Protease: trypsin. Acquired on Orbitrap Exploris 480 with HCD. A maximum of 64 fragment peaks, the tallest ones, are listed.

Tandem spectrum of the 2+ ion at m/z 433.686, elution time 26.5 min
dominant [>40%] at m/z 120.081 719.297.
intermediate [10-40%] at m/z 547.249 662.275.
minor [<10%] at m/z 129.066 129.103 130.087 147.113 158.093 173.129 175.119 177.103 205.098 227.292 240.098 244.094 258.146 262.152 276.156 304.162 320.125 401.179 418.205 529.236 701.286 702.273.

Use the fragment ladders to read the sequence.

The precursor ion at m/z 433.686 carries charge 2+, so its neutral mass is 865.357 Da.

y ladder from the C-terminus, baseline water + proton = 19.018:
y1 175.119: +156.101 = R
y2 304.162: +129.043 = E
y3 418.205: +114.043 = N
y4 547.249: +129.044 = E
y5 662.275: +115.026 = D
y6 719.297: +57.022 = G
Delta mass, final y ion to intact peptide (MH+): 147.07 = F

b series, N-terminal end first, starting from the mass of a proton (1.007):
b2 205.098: +204.091 = a gap that may be F + G (this step gives no order)
b3 320.125: +115.027 = D

matched_peptide = FGDENER; calculated_mass = 865.357 Da.

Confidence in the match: 0.99
Fragment ions:
120.081: F immonium
158.093: y1-NH3
175.119: y1
177.103: a2
205.098: b2
244.094: EN internal
304.162: y2
320.125: b3
401.179: y3-NH3
418.205: y3
529.236: y4-H2O
547.249: y4
662.275: y5
701.286: y6-H2O
702.273: y6-NH3
719.297: y6